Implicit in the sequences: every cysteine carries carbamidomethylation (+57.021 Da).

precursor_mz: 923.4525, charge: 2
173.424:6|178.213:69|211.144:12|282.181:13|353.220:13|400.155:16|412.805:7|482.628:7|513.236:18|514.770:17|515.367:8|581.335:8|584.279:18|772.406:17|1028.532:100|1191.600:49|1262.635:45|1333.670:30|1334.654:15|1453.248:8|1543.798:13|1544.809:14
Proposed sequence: [+42.0106]-MEPLAAYPLK[+114.0429]CSGPR
ID confidence: almost certain
PTMs: acetylation on the N-terminus and a diglycine remnant of ubiquitin on K10
Molecular formula: C80H128N22O24S2
Theoretical neutral mass: 1844.8913 Da
Mass error: -0.5 ppm
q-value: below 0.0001
Protein: Probable glutathione peroxidase 8 (GPX8, Q8TED1)
Position in protein: 1-15
Order not shown by the fragments: M1-E2, P8-R15
What each peak is:
* 211.144 = int PL
* 282.181 = int PLA
* 353.220 = int PLAA
* 400.155 = b3
* 513.236 = b4
* 514.770 = y8²⁺
* 584.279 = b5
* 772.406 = y13²⁺
* 1191.600 = y9
* 1262.635 = y10
* 1333.670 = y11
* 1543.798 = y13
* 1544.809 = y13 13C

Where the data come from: The specimen is from Homo sapiens. Experimental condition: strain: HEK293T; material: cells; genotype: mysterin RING finger and ATPase mutant (H4014N/K2426A/K2775A) overexpression; extract: K-ε-GG ubiquitin remnant peptide enrichment. The peptides result from digestion with trypsin. Which instrument and fragmentation? Orbitrap Fusion Lumos and HCD.